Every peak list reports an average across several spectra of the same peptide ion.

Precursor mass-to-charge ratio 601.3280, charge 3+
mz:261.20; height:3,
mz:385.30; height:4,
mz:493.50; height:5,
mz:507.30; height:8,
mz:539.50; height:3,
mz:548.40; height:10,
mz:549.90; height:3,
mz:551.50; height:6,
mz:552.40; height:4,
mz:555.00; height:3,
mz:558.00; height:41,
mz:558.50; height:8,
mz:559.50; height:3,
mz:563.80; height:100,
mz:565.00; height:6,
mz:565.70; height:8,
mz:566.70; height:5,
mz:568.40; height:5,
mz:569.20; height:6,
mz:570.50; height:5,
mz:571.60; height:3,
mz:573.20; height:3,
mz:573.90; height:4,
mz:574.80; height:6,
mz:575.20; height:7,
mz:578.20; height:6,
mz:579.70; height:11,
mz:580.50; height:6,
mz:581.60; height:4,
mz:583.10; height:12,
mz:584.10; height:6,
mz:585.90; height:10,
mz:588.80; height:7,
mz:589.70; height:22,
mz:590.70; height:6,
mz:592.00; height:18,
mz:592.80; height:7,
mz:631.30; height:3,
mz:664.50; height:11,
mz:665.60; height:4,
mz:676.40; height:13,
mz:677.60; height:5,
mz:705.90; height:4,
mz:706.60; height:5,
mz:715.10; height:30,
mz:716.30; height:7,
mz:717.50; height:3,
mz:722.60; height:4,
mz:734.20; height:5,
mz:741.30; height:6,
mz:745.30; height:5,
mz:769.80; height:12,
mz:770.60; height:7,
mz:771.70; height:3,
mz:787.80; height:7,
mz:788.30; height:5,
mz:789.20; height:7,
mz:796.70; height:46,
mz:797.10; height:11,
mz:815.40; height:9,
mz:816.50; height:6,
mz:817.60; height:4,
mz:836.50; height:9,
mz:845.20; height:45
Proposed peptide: IPYTSLSNHLSTEIVK
Probability correct: 99%
Alternative assignments: none found
Elemental formula: C81H132N20O26 | Species: Schizosaccharomyces pombe
Explained peaks:
563.80 b10 2+ or y15 3+
796.70 y14 2+
845.20 y15 2+
715.10 y13 2+
676.40 y6
664.50 y12 2+
507.30 b9 2+
677.60 y6 13C

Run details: Sample: Schizosaccharomyces pombe. The fragments were produced by CID. The fragment scans are low resolution (about ±0.5 m/z).